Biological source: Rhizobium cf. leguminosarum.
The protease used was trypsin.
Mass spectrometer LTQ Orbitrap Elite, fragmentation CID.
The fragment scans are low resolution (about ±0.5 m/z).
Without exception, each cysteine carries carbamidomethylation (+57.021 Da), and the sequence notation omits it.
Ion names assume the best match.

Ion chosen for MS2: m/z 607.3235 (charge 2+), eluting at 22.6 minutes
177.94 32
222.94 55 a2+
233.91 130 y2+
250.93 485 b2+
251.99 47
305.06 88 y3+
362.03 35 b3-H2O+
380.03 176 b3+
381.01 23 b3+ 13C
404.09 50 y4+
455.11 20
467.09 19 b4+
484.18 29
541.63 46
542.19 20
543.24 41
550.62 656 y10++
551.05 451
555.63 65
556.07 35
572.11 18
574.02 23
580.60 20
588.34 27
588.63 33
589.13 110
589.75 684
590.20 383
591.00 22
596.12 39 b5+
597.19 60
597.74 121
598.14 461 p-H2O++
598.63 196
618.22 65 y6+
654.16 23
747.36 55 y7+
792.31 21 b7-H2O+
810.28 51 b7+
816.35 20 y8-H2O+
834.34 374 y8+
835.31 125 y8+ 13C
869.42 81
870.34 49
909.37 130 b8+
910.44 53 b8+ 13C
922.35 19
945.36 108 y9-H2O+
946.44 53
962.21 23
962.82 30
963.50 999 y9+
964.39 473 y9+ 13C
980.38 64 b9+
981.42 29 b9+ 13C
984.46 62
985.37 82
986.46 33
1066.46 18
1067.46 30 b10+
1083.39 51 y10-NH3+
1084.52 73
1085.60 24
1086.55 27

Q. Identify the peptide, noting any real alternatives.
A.
1. LHESETLVASK (confident)

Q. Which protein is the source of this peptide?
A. 2-deoxycytidine 5-triphosphate deaminase (A4A59_32865, A0A154I934, Rhizobium leguminosarum), residues 179 to 189 (other genes whose proteins hold it: 19).

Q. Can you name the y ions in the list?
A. y2, y3, y4, y6, y7, y8, y9 and y10.

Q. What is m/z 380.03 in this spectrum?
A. The ion b3+ gives the peak at m/z 380.03; it corresponds to the first 3 residues (LHE), charge 1+.